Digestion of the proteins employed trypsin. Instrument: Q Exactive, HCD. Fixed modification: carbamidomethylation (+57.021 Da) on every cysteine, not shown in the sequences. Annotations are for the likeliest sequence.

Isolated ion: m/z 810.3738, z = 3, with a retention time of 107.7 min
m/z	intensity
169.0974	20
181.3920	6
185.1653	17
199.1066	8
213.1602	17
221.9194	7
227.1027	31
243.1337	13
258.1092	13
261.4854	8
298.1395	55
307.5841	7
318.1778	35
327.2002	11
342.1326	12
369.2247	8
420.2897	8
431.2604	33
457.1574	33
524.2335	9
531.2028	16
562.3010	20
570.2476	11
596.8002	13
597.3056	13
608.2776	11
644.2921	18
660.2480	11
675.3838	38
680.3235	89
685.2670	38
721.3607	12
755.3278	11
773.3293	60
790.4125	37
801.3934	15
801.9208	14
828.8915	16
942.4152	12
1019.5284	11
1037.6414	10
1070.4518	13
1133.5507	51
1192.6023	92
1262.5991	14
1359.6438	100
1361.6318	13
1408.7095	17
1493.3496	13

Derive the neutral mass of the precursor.
A neutral mass of 2428.100 Da follows from (m/z − 1.00728) × 3.

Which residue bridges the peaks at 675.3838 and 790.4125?
The difference is 115.0287, which corresponds to aspartate (D), residue mass 115.0269.

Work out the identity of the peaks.
y3 +GNK (318.1778), y4 +L (431.2604), y5 +M (562.3010), y6 +I (675.3838), y7 +D (790.4125), y10 +DDL (1133.5507), y11 +E (1262.5991), y12 +P (1359.6438), y12(2+) (680.3235), y15(2+) +PAE (828.8915), b2 +IE (243.1337), b6 (644.2921), b7 +E (773.3293), PA internal (169.0974), EP-CO internal (199.1066), EP internal (227.1027), QE internal (258.1092), EPA internal (298.1395), PEDD internal (457.1574), PAEPE internal (524.2335), PEDDLD internal (685.2670)

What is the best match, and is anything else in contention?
{"IESDAQEPAEPEDDLDIMLGNK": "99%"}

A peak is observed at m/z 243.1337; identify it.
m/z 243.1337 represents b2, namely the first 2 residues (IE), charge 1+.

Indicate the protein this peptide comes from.
Eukaryotic translation initiation factor 2 subunit 2 (Eif2s2, Q99L45), residues 103 to 124.

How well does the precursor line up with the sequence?
Since the calculated m/z is 810.3723, the error works out to +1.8 ppm.

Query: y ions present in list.
y3, y4, y5, y6, y7, y10, y11, y12 and y15.